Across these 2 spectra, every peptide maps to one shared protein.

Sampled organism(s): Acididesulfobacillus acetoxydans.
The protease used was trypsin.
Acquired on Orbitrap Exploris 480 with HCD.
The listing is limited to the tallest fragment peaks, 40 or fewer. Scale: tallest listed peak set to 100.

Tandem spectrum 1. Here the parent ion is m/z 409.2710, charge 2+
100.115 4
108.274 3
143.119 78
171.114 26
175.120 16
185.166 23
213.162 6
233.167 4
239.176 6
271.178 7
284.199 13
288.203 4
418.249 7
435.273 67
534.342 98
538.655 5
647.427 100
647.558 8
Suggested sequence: GLLVFLR
Probability correct: 99%
Alternatives: nothing close
Peak annotations:
175.120 y1
288.203 y2
435.273 y3
534.342 y4
647.427 y5
171.114 b2
284.199 b3
271.178 y2-17
418.249 y3-17
143.119 a2
185.166 int(LV-28)
213.162 int(LV)

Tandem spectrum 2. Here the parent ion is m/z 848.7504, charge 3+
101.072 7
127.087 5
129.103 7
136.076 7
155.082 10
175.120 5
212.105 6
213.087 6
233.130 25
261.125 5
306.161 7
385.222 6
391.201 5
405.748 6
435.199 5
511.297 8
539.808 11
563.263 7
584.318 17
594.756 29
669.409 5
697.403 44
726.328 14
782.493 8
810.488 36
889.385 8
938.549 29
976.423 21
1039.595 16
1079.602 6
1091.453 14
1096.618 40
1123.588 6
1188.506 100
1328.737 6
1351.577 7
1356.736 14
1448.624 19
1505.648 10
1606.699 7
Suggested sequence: RLDQALLQTGPYPDSYYQEMR
Probability correct: 99%
Alternatives: nothing close
Peak annotations:
175.120 y1
306.161 y2
435.199 y3
563.263 y4
726.328 y5
889.385 y6
976.423 y7
1091.453 y8
1188.506 y9
594.756 y9(2+)
1351.577 y10
1448.624 y11
1505.648 y12
1606.699 y13
385.222 b3
584.318 b5
697.403 b6
810.488 b7
405.748 b7(2+)
938.549 b8
1039.595 b9
1096.618 b10
1356.736 b12
127.087 b2-17(2+)
511.297 b9-18(2+)
539.808 b10-18(2+)
669.409 a6
782.493 a7
1328.737 a12
155.082 int(GP)
213.087 int(PD)
233.130 int(PY-28)
261.125 int(PY)
101.072 imm(Q)
136.076 imm(Y)

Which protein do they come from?
Sulphite reductase, subunit A (DEACI_4025, A0A8S0WIA2).

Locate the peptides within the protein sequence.
GLLVFLR (90-96), RLDQALLQTGPYPDSYYQEMR (105-125).

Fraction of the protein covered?
The peptides cover 28 of the 443 residues, i.e. 6%.